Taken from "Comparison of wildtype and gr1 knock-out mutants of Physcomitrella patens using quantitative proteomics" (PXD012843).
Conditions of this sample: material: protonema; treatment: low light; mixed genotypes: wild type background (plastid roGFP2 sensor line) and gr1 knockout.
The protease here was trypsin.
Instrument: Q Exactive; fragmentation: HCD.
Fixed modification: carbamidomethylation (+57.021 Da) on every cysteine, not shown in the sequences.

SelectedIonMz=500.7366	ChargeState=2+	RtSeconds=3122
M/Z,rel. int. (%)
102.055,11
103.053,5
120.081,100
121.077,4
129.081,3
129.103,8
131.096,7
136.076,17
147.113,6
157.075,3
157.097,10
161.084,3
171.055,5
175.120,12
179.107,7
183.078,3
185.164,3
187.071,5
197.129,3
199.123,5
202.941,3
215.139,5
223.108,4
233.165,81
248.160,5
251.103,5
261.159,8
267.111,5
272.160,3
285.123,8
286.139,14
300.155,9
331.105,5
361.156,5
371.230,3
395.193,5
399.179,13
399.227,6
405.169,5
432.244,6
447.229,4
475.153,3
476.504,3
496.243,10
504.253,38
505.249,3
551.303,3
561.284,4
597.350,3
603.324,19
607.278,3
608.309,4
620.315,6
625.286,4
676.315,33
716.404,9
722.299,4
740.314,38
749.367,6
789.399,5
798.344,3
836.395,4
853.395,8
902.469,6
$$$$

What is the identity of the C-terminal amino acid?
It is lysine (K).

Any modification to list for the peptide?
Yep: oxidation on M6.

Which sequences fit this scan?
FIDETM[+15.9949]TK (firm)

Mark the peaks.
102.055: Imm-E
120.081: Imm-F
129.103: y(1)-18
147.113: y(1)
233.165: a(2)
248.160: y(2)
261.159: b(2)
395.193: y(3)
432.244: y(4)-64
496.243: y(4)
561.284: y(5)-64
607.278: y(5)-18
625.286: y(5)
676.315: y(6)-64
722.299: y(6)-18
740.314: y(6)
789.399: y(7)-64
853.395: y(7)